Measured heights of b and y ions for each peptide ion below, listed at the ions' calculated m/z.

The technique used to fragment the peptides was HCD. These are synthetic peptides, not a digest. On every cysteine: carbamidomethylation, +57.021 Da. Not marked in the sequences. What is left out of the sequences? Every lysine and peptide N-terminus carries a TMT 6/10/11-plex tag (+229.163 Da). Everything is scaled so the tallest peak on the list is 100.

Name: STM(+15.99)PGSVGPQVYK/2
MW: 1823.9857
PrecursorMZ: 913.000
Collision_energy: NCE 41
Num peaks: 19
317.202 53 b1
376.276 89 y1
418.250 96 b2
539.339 100 y2
565.285 19 b3
638.407 42 y3
662.338 2 b4
704.379 3 y11 2+
719.360 4 b5
766.466 8 y4
806.392 9 b6
863.519 48 y5
905.460 7 b7
920.540 83 y6
962.481 6 b8
1019.609 20 y7
1106.641 9 y8
1163.662 9 y9
1260.715 22 y10

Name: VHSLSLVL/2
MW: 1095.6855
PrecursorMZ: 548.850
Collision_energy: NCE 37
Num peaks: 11
132.102 4 y1
231.170 12 y2
329.239 7 b1
333.710 27 b4 2+
377.226 100 b5 2+
433.768 7 b6 2+
466.298 18 b2
553.330 20 b3
666.414 9 b4
753.446 23 b5
866.530 7 b6

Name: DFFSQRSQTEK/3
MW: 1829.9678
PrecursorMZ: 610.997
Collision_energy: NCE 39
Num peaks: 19
345.197 100 b1
376.276 100 y1
489.283 6 y6 2+
492.266 62 b2
505.318 44 y2
505.766 19 b6 2+
553.312 6 y7 2+
596.828 19 y8 2+
606.366 69 y3
613.312 12 b8 2+
639.334 56 b3
663.836 6 b9 2+
670.362 19 y9 2+
726.366 44 b4
728.357 12 b10 2+
734.425 12 y4
743.896 81 y10 2+
821.457 50 y5
854.425 12 b5

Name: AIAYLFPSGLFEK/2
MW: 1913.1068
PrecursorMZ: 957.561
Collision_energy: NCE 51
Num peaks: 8
301.207 100 b1
376.276 10 y1
414.291 71 b2
485.328 69 b3
505.318 4 y2
648.392 19 b4
652.387 2 y3
761.476 3 b5

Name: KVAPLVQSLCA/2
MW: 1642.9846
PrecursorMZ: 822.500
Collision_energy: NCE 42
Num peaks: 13
250.086 30 y2
363.170 1 y3
484.339 100 b5 2+
533.873 35 b6 2+
587.428 54 b1
597.902 17 b7 2+
641.418 2 b8 2+
686.497 29 b2
757.534 39 b3
854.586 5 b4
967.670 19 b5
1066.739 8 b6
1194.797 2 b7

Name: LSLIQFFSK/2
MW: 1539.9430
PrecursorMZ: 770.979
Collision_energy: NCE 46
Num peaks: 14
343.254 54 b1
376.276 21 y1
430.286 100 b2
463.308 27 y2
543.370 66 b3
610.376 19 y3
656.454 30 b4
757.445 12 y4
784.513 25 b5
885.503 8 y5
931.581 5 b6
998.587 4 y6
1078.650 1 b7
1198.703 1 y8

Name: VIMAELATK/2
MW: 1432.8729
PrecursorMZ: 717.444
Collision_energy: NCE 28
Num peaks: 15
329.239 100 b1
376.276 33 y1
442.323 65 b2
477.323 43 y2
548.361 44 y3
573.363 39 b3
644.400 28 b4
661.445 42 y4
773.443 39 b5
790.487 25 y5
861.524 33 y6
886.527 25 b6
957.564 22 b7
992.565 36 y7
1105.649 45 y8

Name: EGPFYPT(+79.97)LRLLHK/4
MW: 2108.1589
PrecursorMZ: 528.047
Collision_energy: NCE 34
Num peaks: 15
257.171 4 y2 2+
336.901 9 y6 3+
359.213 4 b1
376.276 9 y1
416.234 46 b2
429.590 13 y8 3+
448.306 3 y5 2+
483.944 3 y9 3+
504.848 15 y6 2+
513.287 3 b3
643.881 13 y8 2+
660.355 100 b4
725.413 4 y9 2+
798.947 1 y10 2+
823.419 20 b5

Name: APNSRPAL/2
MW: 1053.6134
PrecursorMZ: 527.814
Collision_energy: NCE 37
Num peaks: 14
203.139 4 y2
300.192 46 y3
301.207 88 b1
377.714 7 y7 2+
378.222 100 b5 2+
398.260 2 b2
426.748 3 b6 2+
462.267 12 b7 2+
512.303 24 b3
543.325 4 y5
599.335 13 b4
657.368 3 y6
754.421 54 y7
755.436 23 b5

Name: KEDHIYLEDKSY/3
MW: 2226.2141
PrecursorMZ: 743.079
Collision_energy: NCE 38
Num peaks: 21
182.081 2 y1
294.218 1 b1 2+
358.739 4 b2 2+
416.252 100 b3 2+
484.782 50 b4 2+
541.324 19 b5 2+
587.428 2 b1
622.856 10 b6 2+
626.371 15 y3
679.398 3 b7 2+
716.471 1 b2
741.398 7 y4
801.432 4 b9 2+
831.498 9 b3
870.441 9 y5
968.557 5 b4
983.525 8 y6
1081.641 1 b5
1146.588 12 y7
1259.672 2 y8
1396.731 4 y9

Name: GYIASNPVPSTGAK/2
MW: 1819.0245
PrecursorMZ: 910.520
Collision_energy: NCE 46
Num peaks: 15
287.192 68 b1
376.276 32 y1
447.313 9 y2
450.255 100 b2
504.334 15 y3
563.339 45 b3
605.382 10 y4
634.376 32 b4
692.414 7 y5
721.408 17 b5
789.467 31 y6
835.451 22 b6
888.535 2 y7
932.504 3 b7
985.588 2 y8

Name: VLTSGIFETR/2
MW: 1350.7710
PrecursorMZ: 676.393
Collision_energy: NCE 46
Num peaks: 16
175.119 82 y1
276.167 100 y2
329.239 78 b1
405.209 9 y3
442.323 43 b2
543.370 22 b3
552.278 9 y4
630.402 26 b4
665.362 3 y5
687.424 96 b5
722.383 9 y6
800.508 23 b6
809.415 10 y7
910.463 10 y8
947.576 3 b7
1023.547 12 y9

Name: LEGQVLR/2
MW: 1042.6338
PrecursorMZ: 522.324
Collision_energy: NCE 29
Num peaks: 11
175.119 95 y1
288.203 3 y2
343.254 24 b1
387.271 2 y3
472.297 37 b2
529.318 6 b3
572.352 42 y5
657.377 63 b4
701.394 35 y6
756.445 100 b5
869.529 79 b6